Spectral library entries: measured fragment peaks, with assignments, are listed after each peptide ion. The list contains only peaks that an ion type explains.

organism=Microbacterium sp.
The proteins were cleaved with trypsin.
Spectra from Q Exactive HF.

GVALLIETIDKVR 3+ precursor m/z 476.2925
102.0556(10) = E immonium
129.1024(999) = a2
157.0973(369) = b2
157.1335(216) = internal-AL-CO
175.1190(109) = y1
185.1286(252) = internal-AL
187.1448(12) = internal-TI-CO
197.1285(15) = internal-TI-H2O
199.1806(258) = internal-LL-CO
215.1396(44) = internal-TI
225.1247(11) = internal-IE-H2O
227.1756(149) = internal-LL
228.1348(170) = b3
243.1337(46) = internal-IE
274.1874(11) = y2
298.2127(146) = internal-ALL
341.2173(13) = b4
402.2828(120) = y3
487.2895(13) = y8++
517.3099(100) = y4
630.3951(56) = y5
731.4421(184) = y6
842.4724(37) = y7-H2O
860.4835(310) = y7
973.5679(155) = y8
1086.6521(57) = y9
Chance of being right: 99%